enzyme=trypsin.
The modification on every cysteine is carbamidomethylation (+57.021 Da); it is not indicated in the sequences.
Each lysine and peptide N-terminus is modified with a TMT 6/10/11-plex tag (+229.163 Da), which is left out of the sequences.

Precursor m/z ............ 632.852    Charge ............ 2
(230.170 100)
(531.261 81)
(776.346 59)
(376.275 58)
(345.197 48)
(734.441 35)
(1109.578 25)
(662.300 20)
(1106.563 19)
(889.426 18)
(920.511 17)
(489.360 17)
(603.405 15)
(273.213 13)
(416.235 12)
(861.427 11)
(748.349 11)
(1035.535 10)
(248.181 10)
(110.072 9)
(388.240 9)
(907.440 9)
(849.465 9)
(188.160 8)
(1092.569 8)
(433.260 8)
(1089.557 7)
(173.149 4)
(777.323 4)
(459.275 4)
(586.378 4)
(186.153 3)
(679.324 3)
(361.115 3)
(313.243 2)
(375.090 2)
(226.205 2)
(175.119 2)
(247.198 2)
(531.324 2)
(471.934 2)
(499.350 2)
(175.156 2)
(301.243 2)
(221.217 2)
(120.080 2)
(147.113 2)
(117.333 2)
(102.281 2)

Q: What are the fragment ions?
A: y1 376.275, y2 489.360, y3 603.405, y4 734.441, y5 849.465, y6 920.511, b1 345.197, b2 416.235, b3 531.261, b4 662.300, b5 776.346, b6 889.426, y3-NH3 586.378, a2 388.240, a5 748.349, a6 861.427, int. DMN 361.115, whole tag 230.170

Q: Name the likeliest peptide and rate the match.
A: DADMNIK
Reliability: 0.99

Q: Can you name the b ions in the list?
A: b1, b2, b3, b4, b5 and b6.